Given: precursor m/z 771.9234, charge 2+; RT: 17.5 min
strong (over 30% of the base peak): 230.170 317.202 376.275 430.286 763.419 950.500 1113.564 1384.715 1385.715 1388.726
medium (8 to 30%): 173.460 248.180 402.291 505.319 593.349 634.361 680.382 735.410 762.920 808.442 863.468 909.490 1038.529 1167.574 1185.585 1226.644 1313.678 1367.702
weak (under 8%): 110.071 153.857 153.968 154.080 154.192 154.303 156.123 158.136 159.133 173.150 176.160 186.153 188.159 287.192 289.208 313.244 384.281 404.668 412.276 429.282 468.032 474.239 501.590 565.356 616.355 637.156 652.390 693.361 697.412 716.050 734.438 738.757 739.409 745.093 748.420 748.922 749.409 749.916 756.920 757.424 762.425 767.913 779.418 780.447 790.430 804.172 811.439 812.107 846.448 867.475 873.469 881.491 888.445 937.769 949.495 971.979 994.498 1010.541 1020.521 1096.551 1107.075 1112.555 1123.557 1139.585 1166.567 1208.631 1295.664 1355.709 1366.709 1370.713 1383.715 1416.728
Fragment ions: 376.275 y1 +K[TMT6plex]; 505.319 y2 +E; 634.361 y3 +E; 735.410 y4 +T; 863.468 y5 +Q; 950.500 y6 +S; 1113.564 y7 +Y; 1226.644 y8 +I; 317.202 b1 +[TMT6plex]-S; 430.286 b2 +I; 593.349 b3 +Y; 680.382 b4 +S; 808.442 b5 +Q; 909.490 b6 +T; 1038.529 b7 +E; 1167.574 b8 +E; 616.355 y3-H2O; 846.448 y5-NH3; 1208.631 y8-H2O; 412.276 b2-H2O; 790.430 b5-H2O; 1020.521 b7-H2O; 289.208 a1; 402.291 a2; 565.356 a3; 652.390 a4; 780.447 a5; 881.491 a6; 1010.541 a7; 1139.585 a8; 762.920 parent-H2O²⁺; 763.419 parent-NH3²⁺; 230.170 cleaved tag
Best candidate: [TMT6plex]-SIYSQTEEK[TMT6plex] (high, 99%)
Molecular formula: C62[13C]8H113N13[15N]2O23 | Theoretical neutral mass: 1541.8343 Da | Cleavages seen: 8 of 8 | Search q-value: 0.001 | Specificity: one end was not made by the enzyme | Order taken from the database: none

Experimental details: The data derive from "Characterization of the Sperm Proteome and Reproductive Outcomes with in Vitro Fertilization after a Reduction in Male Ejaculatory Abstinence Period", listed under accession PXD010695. The origin of the sample is Homo sapiens. Sample conditions: material: sperm from semen; clinical group: normal. Enzymatic digestion was performed using trypsin. Spectra were recorded on Orbitrap Fusion using HCD fragmentation.